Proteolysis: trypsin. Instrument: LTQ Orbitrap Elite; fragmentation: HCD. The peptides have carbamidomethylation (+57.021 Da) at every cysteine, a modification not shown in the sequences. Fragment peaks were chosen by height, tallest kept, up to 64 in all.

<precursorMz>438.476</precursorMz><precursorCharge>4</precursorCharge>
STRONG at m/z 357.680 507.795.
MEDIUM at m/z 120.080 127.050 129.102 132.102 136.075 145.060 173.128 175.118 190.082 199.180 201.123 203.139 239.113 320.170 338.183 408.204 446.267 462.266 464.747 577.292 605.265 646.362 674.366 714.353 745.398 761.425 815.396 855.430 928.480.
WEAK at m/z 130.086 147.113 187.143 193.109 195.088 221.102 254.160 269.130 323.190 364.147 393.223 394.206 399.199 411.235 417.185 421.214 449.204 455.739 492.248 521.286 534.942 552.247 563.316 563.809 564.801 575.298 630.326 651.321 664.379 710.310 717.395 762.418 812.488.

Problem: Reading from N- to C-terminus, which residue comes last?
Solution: It is arginine (R).

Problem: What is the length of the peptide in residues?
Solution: 15 residues.

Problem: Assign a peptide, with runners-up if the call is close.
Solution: MKYEASILTHDSSIR
Confidence: 0.99

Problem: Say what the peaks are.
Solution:
m/z 357.68: y6++
m/z 408.20: y7++
m/z 577.29: y5
m/z 136.08: Imm-Y
m/z 175.12: y1
m/z 714.35: y6
m/z 464.75: y8++
m/z 815.40: y7
m/z 462.27: y4
m/z 605.27: b5-H2O
m/z 928.48: y8
m/z 521.29: y9++
m/z 564.80: y10++
m/z 399.20: y7-H2O++
m/z 492.25: internal-KYEA
m/z 455.74: y8-H2O++
m/z 710.31: b6
m/z 364.15: internal-YEA
m/z 552.25: b4

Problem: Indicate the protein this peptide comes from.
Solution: Fibrinogen gamma chain (FGG, P02679), residues 120 to 134.